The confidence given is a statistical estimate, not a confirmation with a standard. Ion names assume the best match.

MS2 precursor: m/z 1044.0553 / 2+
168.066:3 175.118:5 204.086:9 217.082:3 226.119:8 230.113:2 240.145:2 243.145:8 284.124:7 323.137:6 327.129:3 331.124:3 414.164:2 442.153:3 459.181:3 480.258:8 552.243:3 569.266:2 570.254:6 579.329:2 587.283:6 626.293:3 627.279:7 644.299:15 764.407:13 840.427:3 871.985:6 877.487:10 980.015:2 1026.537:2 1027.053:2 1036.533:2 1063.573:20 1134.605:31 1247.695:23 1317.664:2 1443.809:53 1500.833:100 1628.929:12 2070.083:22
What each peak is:
mz,ion
175.118,y1 +R
480.258,y4 +SAF
579.329,y5 +V
764.407,y7 +NA
877.487,y8 +I
1063.573,y9 +W
1134.605,y10 +A
1247.695,y11 +L
1443.809,y13 +PV
1500.833,y14 +G
1628.929,y15 +K
871.985,y16^2 +N
980.015,y18^2 +TD
230.113,b3 +GAT
459.181,b5 +DN
587.283,b6 +K
644.299,b7 +G
840.427,b9 +PV
327.129,b4-18
442.153,b5-17
569.266,b6-18
570.254,b6-17
626.293,b7-18
627.279,b7-17
217.082,internal TD
243.145,internal NK
331.124,internal TDN
Ranked matches:
- GATDNKGPVLAWINAVSAFR 99%
Modified residues: none | Molecular formula: C94H147N27O27 | Theoretical neutral mass: 2086.0960 Da | Bond coverage: 14 of 19 | Source protein: Beta-Ala-His dipeptidase (CNDP1, Q96KN2) | Residues: 162-181 | Stretches of unproven order: G1-A2, P8-V9, N14-A15, S17-F19

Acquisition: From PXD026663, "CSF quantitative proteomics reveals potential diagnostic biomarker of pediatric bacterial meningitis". Organism: Homo sapiens. Sample details: material: cerebrospinal fluid. enzyme=trypsin. The instrument was Q Exactive. Processing: isotope clusters collapsed and converted to charge 1; other peaks left as measured.